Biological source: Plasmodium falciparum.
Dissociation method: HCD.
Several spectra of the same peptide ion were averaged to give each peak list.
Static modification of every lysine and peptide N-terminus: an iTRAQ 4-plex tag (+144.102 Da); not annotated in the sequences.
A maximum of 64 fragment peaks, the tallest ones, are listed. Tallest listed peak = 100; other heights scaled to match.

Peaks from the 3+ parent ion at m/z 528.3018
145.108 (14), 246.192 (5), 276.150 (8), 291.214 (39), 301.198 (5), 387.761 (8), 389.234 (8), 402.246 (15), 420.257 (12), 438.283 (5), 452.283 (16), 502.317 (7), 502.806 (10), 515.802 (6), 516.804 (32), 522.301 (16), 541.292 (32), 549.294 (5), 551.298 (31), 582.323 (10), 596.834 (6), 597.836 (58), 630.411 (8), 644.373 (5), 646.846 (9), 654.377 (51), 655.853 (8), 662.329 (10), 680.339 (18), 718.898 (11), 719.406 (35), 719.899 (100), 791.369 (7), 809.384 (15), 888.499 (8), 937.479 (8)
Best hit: MILKEEMEK (confidence 0.99)
Chemical formula: C61[13C]9H123N14[15N]3O19S2
Monoisotopic mass: 1581.8836 Da
Share of listed intensity explained: 65%
Cleavages seen: 8 of 8
Fragment ions:
mz,ion
597.836,y7(2+)
654.377,y8(2+)
291.214,y1
516.804,b6(2+)
541.292,y6(2+)
551.298,y3
680.339,y4
452.283,b5(2+)
522.301,parent-18(3+)
402.246,y2-18
809.384,y5
145.108,intact tag
420.257,y2
662.329,y4-18
582.323,b7(2+)
646.846,b8(2+)
387.761,b4(2+)
389.234,b2
276.150,b1
502.317,b3
791.369,y5-18
644.373,int(LKEE)